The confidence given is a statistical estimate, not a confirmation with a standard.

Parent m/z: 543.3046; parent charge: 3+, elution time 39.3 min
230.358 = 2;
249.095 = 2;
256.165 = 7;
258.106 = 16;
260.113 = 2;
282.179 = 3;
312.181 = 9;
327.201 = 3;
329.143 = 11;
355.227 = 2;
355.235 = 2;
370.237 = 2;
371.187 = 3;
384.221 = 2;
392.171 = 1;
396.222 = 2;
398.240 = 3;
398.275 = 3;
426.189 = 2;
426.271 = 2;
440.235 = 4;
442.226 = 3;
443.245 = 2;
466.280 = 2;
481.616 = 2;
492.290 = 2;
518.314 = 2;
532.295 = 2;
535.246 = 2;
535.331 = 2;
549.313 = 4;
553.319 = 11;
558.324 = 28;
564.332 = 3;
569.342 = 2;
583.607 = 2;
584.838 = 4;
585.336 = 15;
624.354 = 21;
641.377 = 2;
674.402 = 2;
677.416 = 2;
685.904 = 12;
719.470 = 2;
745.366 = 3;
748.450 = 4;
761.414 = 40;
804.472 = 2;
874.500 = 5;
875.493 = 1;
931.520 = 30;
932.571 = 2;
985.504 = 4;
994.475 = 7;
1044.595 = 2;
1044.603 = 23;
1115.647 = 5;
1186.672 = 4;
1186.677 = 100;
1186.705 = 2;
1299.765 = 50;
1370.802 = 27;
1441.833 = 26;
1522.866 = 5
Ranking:
- DAAAIAALGLHALQHR (0.99)
Modified residues: none
Chemical formula: C71H118N24O20
Calculated monoisotopic mass: 1626.8954 Da
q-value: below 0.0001
Species: Caulobacter vibrioides
Measured neutral mass: 1626.892 Da
Order not fixed by the main ion series: D1-A2, H15-R16
Identified fragments:
internal AAI: 256.165
b(3)+: 258.106
y(2)+: 312.181
internal AAAI: 327.201
b(4)+: 329.143
internal ALGL: 355.235
y(3)+: 440.235
b(5)+: 442.226
y(4)+: 553.319
y(10)++: 558.324
y(11)-NH3++: 585.336
y(5)+: 624.354
y(13)++: 685.904
y(6)+: 761.414
y(7)+: 874.500
y(8)+: 931.520
y(9)+: 1044.603
y(10)+: 1115.647
y(11)+: 1186.677
y(12)+: 1299.765
y(13)+: 1370.802
y(14)+: 1441.833

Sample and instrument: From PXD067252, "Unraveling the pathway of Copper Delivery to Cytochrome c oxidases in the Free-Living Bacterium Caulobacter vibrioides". The sample was prepared from Caulobacter vibrioides NA1000. The peptides result from digestion with trypsin. Spectra were acquired on timsTOF Pro.